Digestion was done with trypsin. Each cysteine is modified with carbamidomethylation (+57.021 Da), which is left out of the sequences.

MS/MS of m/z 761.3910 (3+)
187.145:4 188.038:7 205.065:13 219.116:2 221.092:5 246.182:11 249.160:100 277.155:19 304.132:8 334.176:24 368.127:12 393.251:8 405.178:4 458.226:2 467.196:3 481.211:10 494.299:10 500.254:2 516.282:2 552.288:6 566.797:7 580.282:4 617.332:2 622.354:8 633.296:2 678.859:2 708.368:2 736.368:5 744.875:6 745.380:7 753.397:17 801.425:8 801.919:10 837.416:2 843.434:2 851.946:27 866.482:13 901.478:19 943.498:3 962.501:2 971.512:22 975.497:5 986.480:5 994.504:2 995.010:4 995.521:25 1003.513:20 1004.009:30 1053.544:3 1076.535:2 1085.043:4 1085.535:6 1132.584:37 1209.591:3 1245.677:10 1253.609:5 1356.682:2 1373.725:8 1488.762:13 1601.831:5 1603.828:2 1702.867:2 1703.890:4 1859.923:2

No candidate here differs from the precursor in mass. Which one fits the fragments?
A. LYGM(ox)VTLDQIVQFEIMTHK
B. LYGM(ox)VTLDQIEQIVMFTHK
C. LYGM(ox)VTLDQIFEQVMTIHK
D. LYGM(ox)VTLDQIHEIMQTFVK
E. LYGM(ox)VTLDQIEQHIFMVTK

D fits best. Matched b and y ions by option: 17 for A, 17 for B, 17 for C, 24 for D and 17 for E.

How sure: confident, 99%
Fragment assignments:
205.065	internal-GM(ox)
221.092	internal-YG
246.182	y2
249.160	a2
277.155	b2
304.132	internal-GM(ox)V
334.176	b3
368.127	internal-YGM(ox)
393.251	y3
405.178	internal-GM(ox)VT
458.226	internal-TLDQ
467.196	internal-YGM(ox)V
481.211	b4
494.299	y4
516.282	b5-CH4SO
552.288	a5
566.797	y9++
580.282	b5
617.332	b6-CH4SO
622.354	y5
678.859	y11-NH3++
736.368	y6-NH3
744.875	y12++
745.380	y12++ isotope
753.397	y6
801.425	y13++
843.434	y14-NH3++
851.946	y14++
866.482	y7
901.478	y15++
971.512	y17-CH4SO++
994.504	y17-H2O++
995.010	y17-NH3++
995.521	y8
1003.513	y17++
1004.009	y17++ isotope
1076.535	y18-NH3++
1085.043	y18++
1132.584	y9
1245.677	y10
1356.682	y11-NH3
1373.725	y11
1488.762	y12
1601.831	y13
1702.867	y14